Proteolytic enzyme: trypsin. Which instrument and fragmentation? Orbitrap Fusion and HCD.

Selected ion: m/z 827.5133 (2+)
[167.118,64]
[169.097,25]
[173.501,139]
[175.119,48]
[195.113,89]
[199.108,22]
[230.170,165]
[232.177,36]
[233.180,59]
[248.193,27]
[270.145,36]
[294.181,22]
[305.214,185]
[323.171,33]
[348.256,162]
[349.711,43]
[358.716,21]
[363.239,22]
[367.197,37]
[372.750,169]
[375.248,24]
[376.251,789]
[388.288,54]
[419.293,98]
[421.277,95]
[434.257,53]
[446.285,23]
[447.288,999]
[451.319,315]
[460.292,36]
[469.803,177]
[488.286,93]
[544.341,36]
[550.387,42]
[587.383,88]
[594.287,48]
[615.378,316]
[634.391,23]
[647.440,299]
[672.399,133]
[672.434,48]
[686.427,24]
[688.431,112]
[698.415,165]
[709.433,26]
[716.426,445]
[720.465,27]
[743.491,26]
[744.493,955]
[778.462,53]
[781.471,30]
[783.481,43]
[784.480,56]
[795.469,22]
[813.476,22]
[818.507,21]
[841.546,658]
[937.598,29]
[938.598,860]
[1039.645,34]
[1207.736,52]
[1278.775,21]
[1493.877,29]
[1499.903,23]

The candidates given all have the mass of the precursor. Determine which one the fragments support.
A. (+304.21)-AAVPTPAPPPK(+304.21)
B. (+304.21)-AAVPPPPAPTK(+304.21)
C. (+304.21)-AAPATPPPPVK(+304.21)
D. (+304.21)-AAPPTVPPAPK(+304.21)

Option C.

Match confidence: very high, 99%
Peak identities: y1 451.319, y2 550.387, y3 647.440, y4 744.493, y5 841.546, y5²⁺ 421.277, y6 938.598, y6²⁺ 469.803, y7 1039.645, y9 1207.736, y10 1278.775, b1 376.251, b2 447.288, b3 544.341, b4 615.378, b5 716.426, b6 813.476, b5-H2O 698.415, b6-H2O 795.469, a1 348.256, a2 419.293, a4 587.383, a5 688.431, precursor-H2O²⁺ 818.507, internal PP-CO 167.118, internal AP 169.097, internal PP 195.113, internal TP 199.108, internal PAT 270.145, internal PPV 294.181, internal PATP 367.197, internal PPPPV 488.286, whole tag 305.214